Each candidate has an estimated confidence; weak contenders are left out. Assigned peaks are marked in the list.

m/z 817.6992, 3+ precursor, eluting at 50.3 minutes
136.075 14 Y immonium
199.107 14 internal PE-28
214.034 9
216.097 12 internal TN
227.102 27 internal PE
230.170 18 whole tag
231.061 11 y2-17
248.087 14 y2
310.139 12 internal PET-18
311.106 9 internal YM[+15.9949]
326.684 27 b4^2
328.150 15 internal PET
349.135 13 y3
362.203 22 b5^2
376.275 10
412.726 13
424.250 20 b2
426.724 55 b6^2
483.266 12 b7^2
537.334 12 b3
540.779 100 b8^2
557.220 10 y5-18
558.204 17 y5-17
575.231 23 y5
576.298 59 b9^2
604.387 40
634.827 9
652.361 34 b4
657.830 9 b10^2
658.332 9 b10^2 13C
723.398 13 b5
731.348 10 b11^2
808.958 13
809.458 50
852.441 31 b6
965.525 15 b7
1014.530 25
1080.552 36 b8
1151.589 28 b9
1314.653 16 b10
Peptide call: [+229.1629]-GHLDAELDAYM[+15.9949]AQTDPETND
Probability: 99%
Other contenders: none in contention
Modifications: a TMT 6/10/11-plex tag on the N-terminus and oxidation on M11 | Calculated mass: 2450.0747 Da | Cleavages seen: 13 of 19 | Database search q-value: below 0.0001 | Measured neutral mass: 2450.076 Da | Residues whose order the peaks leave open: G1-H2, A12-D15, P16-E17, N19-D20

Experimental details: Sample from Mus musculus. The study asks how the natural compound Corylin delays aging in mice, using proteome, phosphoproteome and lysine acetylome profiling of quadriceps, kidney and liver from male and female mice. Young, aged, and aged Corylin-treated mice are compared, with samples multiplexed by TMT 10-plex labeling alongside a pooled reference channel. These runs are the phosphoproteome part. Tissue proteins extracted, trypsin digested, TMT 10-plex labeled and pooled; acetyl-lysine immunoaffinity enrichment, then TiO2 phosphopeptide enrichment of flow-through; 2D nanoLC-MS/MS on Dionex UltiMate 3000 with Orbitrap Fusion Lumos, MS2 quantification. Conditions of this sample: strain: C57BL/6J; material: quadriceps muscle; extract: TiO2 phosphopeptide enrichment (acetyl-lysine flow-through); sex: female; mixed groups: young, aged, aged + Corylin, pooled reference. Peptides were generated by digestion with trypsin. Mass spectrometer: Orbitrap Fusion Lumos.